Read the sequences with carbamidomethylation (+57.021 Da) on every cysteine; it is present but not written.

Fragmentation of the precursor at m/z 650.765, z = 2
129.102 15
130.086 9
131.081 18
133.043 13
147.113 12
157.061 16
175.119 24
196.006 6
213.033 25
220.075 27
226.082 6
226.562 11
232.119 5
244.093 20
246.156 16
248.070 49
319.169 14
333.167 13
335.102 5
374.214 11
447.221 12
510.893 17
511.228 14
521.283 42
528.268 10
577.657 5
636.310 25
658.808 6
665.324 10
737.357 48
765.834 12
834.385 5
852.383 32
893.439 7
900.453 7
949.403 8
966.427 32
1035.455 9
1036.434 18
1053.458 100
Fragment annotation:
  175.119 y1+
  246.156 y2+
  374.214 y3+
  521.283 y4+
  636.310 y5+
  737.357 y6+
  852.383 y7+
  966.427 y8+
  1053.458 y9+
  248.070 b2+
  335.102 b3+
  949.403 y8-NH3+
  1035.455 y9-H2O+
  1036.434 y9-NH3+
  220.075 a2+
  133.043 imm(C(cam))
Top candidate: SCSNDTDFQAR 99%
Mods: only the fixed ones; Calculated mass: 1299.5150 Da; Share of listed intensity explained: 62%; Bonds covered: 9 of 10; Protein: Serine--tRNA ligase (serS, H9U9M1); Species: Fervidobacterium pennivorans; Residues the ladder does not order: S1-C2

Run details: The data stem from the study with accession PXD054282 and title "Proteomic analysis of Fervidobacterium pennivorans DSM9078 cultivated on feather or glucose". The biological source of the sample is Fervidobacterium pennivorans DSM 9078. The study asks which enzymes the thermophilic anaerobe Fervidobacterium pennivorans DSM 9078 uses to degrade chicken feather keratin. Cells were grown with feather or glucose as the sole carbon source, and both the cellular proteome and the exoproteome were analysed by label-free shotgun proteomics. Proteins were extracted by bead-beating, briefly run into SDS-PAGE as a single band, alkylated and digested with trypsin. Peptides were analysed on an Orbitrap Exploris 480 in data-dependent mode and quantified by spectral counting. Experimental condition: strain: DSM 9078; genome: CP003260. Cleavage enzyme: trypsin. MS/MS acquired on Orbitrap Exploris 480.